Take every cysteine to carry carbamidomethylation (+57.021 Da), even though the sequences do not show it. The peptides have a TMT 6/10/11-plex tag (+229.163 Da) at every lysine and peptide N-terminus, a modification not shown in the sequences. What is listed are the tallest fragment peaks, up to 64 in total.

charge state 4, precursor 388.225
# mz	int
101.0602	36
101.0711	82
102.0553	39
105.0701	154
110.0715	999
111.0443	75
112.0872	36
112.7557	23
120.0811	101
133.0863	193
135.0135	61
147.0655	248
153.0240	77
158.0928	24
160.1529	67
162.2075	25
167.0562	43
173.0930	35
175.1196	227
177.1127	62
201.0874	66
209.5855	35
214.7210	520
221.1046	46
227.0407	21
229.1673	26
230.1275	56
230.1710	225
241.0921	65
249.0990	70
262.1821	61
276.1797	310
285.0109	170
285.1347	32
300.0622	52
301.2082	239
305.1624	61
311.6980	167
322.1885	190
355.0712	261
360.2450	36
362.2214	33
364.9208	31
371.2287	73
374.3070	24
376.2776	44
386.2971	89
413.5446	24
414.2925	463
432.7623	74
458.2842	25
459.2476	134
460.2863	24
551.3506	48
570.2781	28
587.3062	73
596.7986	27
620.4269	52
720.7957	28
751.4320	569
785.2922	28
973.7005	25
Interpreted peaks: imm(Q) (101.0711), imm(E) (102.0553), imm(H) (110.0715), imm(R-NH3) (112.0872), imm(F) (120.0811), y1-NH3 (158.0928), internal-AE-CO (173.0930), y1 (175.1196), internal-AE (201.0874), y3++ (230.1275), intact tag (230.1710), b3++ (276.1797), internal-HF (285.1347), b1 (301.2082), y2-NH3 (305.1624), b4++ (311.6980), y2 (322.1885), a2 (386.2971), b2 (414.2925), b6++ (432.7623), y3 (459.2476), b3 (551.3506), y4-NH3 (570.2781), y4 (587.3062), b5 (751.4320)
Candidate: ALHAELVQHFR
How sure: 99%
Could also be: none
PTMs: only the fixed ones
Chemical formula: C68[13C]4H113N20[15N]O17
Cleavages seen: 10 of 10
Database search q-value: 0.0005
Source protein: Ankyrin repeat domain-containing protein SOWAHC (SOWAHC, Q53LP3)
Observed mass: 1548.871 Da

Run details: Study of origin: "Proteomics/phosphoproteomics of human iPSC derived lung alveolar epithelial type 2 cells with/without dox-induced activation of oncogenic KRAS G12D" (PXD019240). organism=Homo sapiens. Conditions of this sample: strain: iPSC line with NKX2-1 GFP and SFTPC tdTomato reporters; material: iPSC-derived alveolar epithelial type 2 cells; genotype: doxycycline-inducible KRAS G12D in AAVS1; extract: whole proteome; tmt mix: doxycycline vs vehicle. Protein digestion was performed with trypsin. These spectra were measured on Q Exactive HF-X. Peaks come from MaxQuant's processed lists, in which most multiply charged fragments are given as 1+.